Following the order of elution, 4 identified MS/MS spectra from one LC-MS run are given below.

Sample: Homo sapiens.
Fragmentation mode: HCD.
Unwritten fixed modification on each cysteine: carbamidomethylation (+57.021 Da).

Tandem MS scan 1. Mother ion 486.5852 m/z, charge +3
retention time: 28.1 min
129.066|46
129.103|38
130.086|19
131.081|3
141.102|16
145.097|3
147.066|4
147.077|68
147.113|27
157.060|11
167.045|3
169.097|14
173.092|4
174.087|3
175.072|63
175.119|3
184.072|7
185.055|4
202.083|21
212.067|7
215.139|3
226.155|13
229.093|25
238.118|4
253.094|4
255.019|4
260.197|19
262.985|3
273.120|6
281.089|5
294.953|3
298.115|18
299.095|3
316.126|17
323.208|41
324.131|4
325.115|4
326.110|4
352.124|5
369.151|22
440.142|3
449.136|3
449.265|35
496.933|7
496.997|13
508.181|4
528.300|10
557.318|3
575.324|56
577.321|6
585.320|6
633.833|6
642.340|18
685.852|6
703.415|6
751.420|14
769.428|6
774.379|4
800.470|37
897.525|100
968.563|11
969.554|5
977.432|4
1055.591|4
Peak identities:
147.113 y1
260.197 y2
575.324 y5
703.415 y6
800.470 y7
897.525 y8
449.265 y8²⁺
968.563 y9
1055.591 y10
528.300 y10²⁺
585.320 y11²⁺
642.340 y12²⁺
685.852 y13²⁺
175.072 b2
129.103 y1-H2O
130.086 y1-NH3
557.318 y5-H2O
633.833 y12-NH3²⁺
157.060 b2-H2O
147.077 a2
141.102 internal-AP-CO
169.097 internal-AP
174.087 internal-SN-CO
184.072 internal-SN-H2O
202.083 internal-SN
226.155 internal-PK
229.093 internal-NN
273.120 internal-NSA
298.115 internal-SNN-H2O
316.126 internal-SNN
323.208 internal-PPK
Peptide call: SSNNSAPPKPMSLK - 99%
Chemical formula: C61H104N18O21S
Monoisotopic mass: 1456.7344 Da
Error: -0.4 ppm
Protein's organism: Homo sapiens
Observed mass: 1456.734 Da

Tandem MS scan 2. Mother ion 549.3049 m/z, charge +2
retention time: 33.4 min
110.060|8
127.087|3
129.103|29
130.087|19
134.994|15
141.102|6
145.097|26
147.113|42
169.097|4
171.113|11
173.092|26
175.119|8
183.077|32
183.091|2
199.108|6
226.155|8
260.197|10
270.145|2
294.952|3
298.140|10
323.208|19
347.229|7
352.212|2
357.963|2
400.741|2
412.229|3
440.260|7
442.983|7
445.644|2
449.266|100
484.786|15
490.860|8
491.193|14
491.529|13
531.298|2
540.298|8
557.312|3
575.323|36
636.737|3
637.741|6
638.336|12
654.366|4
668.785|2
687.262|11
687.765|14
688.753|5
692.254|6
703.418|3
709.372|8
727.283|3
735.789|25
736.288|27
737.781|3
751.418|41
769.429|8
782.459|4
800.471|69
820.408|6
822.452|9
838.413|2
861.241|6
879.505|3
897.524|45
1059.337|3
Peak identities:
147.113 y1
260.197 y2
347.229 y3
575.323 y5
703.418 y6
352.212 y6²⁺
800.471 y7
400.741 y7²⁺
897.524 y8
449.266 y8²⁺
484.786 y9²⁺
298.140 b3
838.413 b8
129.103 y1-H2O
130.087 y1-NH3
557.312 y5-H2O
782.459 y7-H2O
879.505 y8-H2O
440.260 y8-H2O²⁺
183.077 b2-H2O
820.408 b8-H2O
173.092 a2
270.145 a3
540.298 parent-H2O²⁺
141.102 internal-AP-CO
169.097 internal-AP
226.155 internal-PK
323.208 internal-PPK
638.336 internal-PPKPMS
654.366 internal-PKPMSL
Peptide call: [Acetyl]-SAPPKPMSLK - 99%
Chemical formula: C49H84N12O14S
Monoisotopic mass: 1096.5951 Da
Error: +0.2 ppm
Protein's organism: Homo sapiens
Observed mass: 1096.595 Da

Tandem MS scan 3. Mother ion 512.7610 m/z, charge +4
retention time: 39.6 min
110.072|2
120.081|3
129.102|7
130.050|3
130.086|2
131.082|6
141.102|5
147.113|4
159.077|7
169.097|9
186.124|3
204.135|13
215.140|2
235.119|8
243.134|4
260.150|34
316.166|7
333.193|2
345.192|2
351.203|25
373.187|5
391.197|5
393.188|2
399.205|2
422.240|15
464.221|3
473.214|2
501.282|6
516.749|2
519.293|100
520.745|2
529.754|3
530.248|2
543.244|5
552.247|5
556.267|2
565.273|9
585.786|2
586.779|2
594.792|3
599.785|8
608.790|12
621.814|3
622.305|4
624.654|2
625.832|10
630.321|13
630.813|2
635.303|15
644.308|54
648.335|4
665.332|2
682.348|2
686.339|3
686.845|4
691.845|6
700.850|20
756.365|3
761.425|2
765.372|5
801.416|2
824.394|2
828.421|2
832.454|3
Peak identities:
147.113 y1
204.135 y2
351.203 y3
422.240 y4
519.293 y5
260.150 y5²⁺
648.335 y6
761.425 y7
832.454 y8
828.421 y16²⁺
159.077 b2
393.188 b4
464.221 b5
552.247 b11²⁺
608.790 b12²⁺
644.308 b13²⁺
700.850 b14²⁺
765.372 b15²⁺
129.102 y1-H2O
130.086 y1-NH3
186.124 y2-H2O
333.193 y3-H2O
630.321 y6-H2O
543.244 b11-H2O²⁺
599.785 b12-H2O²⁺
635.303 b13-H2O²⁺
691.845 b14-H2O²⁺
756.365 b15-H2O²⁺
131.082 a2
141.102 internal-PA-CO
169.097 internal-PA
215.140 internal-TL
235.119 internal-PH
243.134 internal-LE
316.166 internal-PAF
373.187 internal-PAFG
110.072 Imm-H
120.081 Imm-F
Peptide call: ASPHAGQESHTLALEPAFGK - 99%
Chemical formula: C90H138N26O29
Monoisotopic mass: 2047.0123 Da
Error: +1.3 ppm
Protein's organism: Homo sapiens
Observed mass: 2047.015 Da

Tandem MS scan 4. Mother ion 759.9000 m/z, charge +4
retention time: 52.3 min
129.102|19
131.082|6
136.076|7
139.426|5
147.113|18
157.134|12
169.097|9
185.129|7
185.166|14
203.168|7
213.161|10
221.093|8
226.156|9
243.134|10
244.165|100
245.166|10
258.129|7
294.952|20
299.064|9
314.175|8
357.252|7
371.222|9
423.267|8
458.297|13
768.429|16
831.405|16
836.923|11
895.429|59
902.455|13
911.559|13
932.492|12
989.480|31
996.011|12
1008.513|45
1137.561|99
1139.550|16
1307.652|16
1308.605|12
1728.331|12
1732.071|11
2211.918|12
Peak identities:
147.113 y1
244.165 y2
357.252 y3
458.297 y4
831.405 y7
902.455 y8
989.480 y9
895.429 b9
1008.513 b10
1137.561 b11
129.102 y1-H2O
226.156 y2-H2O
157.134 internal-LA-CO
169.097 internal-PA
185.129 internal-LA
243.134 internal-LE
245.166 y2+i
Peptide call: AGQESHTLALEPAFGKISPLSADEETIPK - 90%
Chemical formula: C134H214N34O46
Monoisotopic mass: 3035.5451 Da
Error: +8.5 ppm
Protein's organism: Homo sapiens
Observed mass: 3035.571 Da